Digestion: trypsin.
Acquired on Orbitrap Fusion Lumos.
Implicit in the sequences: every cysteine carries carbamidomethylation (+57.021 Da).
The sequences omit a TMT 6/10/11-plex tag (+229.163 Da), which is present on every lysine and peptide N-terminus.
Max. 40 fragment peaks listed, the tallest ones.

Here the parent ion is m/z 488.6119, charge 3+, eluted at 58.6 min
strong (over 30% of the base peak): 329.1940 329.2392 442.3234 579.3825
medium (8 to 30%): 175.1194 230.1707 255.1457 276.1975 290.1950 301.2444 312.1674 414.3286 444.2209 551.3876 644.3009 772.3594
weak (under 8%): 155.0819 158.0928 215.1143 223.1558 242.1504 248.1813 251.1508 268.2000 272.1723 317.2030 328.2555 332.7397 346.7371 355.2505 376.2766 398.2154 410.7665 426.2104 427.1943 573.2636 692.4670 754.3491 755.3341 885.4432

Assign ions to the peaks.
internal GP (155.0819) | y1-NH3 (158.0928) | y1 (175.1194) | internal IH-CO (223.1558) | intact tag (230.1707) | internal IQ (242.1504) | internal IH (251.1508) | y2-NH3 (255.1457) | y2 (272.1723) | b3²⁺ (290.1950) | a1 (301.2444) | y3-NH3 (312.1674) | y3 (329.1940) | b1 (329.2392) | b4²⁺ (346.7371) | b5²⁺ (410.7665) | a2 (414.3286) | y4-H2O (426.2104) | y4-NH3 (427.1943) | b2 (442.3234) | y4 (444.2209) | a3 (551.3876) | y5 (573.2636) | b3 (579.3825) | y6 (644.3009) | b4 (692.4670) | y7-H2O (754.3491) | y7-NH3 (755.3341) | y7 (772.3594) | y8 (885.4432)

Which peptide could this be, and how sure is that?
- VIHIQAEN(deam)GPR: high, 99%

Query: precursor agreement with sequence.
Taking 488.6104 as the calculated m/z, the error equals +3.0 ppm.

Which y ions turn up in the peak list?
y1, y2, y3, y4, y5, y6, y7 and y8.